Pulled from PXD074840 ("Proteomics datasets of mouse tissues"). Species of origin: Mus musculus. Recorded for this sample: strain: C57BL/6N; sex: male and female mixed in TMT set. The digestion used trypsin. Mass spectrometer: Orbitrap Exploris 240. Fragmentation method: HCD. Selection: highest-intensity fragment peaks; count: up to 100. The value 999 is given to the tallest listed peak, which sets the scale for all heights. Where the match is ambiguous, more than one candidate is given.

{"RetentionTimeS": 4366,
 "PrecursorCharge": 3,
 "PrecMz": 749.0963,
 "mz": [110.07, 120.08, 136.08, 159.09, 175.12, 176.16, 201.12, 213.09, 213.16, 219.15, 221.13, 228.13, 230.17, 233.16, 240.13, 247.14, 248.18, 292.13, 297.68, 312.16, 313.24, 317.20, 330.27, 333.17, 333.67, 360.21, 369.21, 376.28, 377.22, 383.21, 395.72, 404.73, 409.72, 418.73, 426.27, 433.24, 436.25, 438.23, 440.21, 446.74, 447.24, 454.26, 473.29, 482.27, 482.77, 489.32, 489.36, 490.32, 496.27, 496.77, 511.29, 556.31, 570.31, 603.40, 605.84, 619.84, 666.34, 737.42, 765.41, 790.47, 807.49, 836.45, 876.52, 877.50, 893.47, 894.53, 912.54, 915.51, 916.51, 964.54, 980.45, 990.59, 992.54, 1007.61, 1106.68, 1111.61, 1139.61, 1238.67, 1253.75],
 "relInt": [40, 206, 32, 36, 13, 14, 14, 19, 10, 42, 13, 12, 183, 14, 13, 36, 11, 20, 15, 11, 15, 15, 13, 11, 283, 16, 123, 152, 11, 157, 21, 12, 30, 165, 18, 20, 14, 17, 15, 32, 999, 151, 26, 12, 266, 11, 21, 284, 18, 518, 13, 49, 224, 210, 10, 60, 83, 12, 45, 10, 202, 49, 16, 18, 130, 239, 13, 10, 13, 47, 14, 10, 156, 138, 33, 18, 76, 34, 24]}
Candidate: [TMT6plex]-SHPDVAGVFVLSGFLNK[TMT6plex] (prob. 99%)
Theoretical neutral mass: 2244.2672 Da; Error: -0.1 ppm; Bonds covered: 14 of 16; Protein: Lysophospholipase-like protein 1 (Lyplal1, Q3UFF7); Location: 138-154; Species: Mus musculus
Ions assigned:
  447.24 b7^2
  496.77 b8^2
  490.32 y2
  333.67 b4^2
  894.53 y6
  570.31 b9^2
  603.40 y3
  120.08 imm. F
  807.49 y5
  230.17 tag ion
  418.73 b6^2
  383.21 b5^2
  992.54 b8
  376.28 y1
  454.26 b2
  1007.61 y7
  893.47 b7
  666.34 b4
  1139.61 b9
  619.84 b10^2
  836.45 b6
  964.54 a8
  765.41 b5
  219.15 int. VF-CO
  110.07 imm. H
  247.14 int. VF
  1238.67 b10
  1106.68 y8
  409.72 b6-H2O^2
  473.29 y2-NH3
  1253.75 y9
  292.13 int. SGF
  213.09 int. PD
  426.27 a2
  877.50 y6-NH3
  1111.61 a9
  438.23 b7-H2O^2
  876.52 y6-H2O
  317.20 b1
  440.21 int. PDVAG
  201.12 int. LS
  436.25 b2-H2O
  737.42 a5
  228.13 int. LN
  312.16 int. PDV
  790.47 y13^2
  213.16 int. VL